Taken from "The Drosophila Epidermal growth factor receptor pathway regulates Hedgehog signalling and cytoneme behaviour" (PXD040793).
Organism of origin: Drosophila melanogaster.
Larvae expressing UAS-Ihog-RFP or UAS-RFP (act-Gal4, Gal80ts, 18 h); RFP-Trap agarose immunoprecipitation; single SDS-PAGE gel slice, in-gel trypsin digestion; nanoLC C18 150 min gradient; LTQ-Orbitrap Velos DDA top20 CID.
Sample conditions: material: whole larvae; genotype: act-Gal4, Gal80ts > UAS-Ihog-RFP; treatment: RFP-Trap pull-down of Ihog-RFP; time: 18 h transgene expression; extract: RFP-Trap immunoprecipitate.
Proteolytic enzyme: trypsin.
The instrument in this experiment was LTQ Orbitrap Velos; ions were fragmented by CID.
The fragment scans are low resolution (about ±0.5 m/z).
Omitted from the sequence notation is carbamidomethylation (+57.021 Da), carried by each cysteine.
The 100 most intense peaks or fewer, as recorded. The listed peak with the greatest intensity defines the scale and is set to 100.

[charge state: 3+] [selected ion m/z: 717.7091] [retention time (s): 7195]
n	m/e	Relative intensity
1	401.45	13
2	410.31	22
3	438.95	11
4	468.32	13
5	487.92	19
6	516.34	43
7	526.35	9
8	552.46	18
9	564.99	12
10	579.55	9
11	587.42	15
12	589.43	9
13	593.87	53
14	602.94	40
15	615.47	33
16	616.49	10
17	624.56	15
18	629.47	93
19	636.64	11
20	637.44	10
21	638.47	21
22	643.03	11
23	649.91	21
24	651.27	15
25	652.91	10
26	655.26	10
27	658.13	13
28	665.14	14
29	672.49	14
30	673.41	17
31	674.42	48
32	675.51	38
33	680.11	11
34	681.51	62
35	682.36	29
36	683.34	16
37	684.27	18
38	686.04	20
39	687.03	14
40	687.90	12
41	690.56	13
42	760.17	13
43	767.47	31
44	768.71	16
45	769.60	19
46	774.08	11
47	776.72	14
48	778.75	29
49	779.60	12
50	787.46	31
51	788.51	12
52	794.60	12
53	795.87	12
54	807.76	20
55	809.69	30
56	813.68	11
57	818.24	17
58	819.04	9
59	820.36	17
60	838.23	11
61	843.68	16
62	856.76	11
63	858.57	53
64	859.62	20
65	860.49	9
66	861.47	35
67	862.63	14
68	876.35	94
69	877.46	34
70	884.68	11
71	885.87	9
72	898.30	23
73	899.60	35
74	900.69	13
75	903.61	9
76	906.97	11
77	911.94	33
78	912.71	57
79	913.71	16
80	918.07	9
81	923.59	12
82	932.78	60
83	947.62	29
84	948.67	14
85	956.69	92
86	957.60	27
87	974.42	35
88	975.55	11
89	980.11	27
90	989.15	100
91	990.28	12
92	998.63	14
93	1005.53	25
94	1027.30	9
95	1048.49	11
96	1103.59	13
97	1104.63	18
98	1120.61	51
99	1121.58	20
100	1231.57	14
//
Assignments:
401.45,y3 +LLR
516.34,y4 +D
615.47,y5 +V
876.35,y7 +CT
947.62,y8 +A
1048.49,y9 +T
589.43,y10++ +E
651.27,b6
861.47,b8 +PI
974.42,b9 +L
487.92,b9++
1103.59,b10 +E
552.46,b10++
602.94,b11++ +T
638.47,b12++ +A
932.78,b17++
989.15,b18++ +L
616.49,y5 iso1
862.63,b8 iso1
877.46,y7 iso1
948.67,y8 iso1
975.55,b9 iso1
Putative IDs:
* ADIHVDPILETACTVDLLR | 99%
PTMs: only the fixed ones | Elemental formula: C93H155N25O31S | Calculated mass: 2150.1042 Da | Error: +0.6 ppm | Explained intensity: 29% | Cleavages seen: 11 of 18 | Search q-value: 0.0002 | Source protein: Golgi complex-localized glycoprotein 1, isoform B (Glg1, M9PIG4) | Species: Drosophila melanogaster | Stretches of unproven order: A1-D6, P7-I8, C13-T14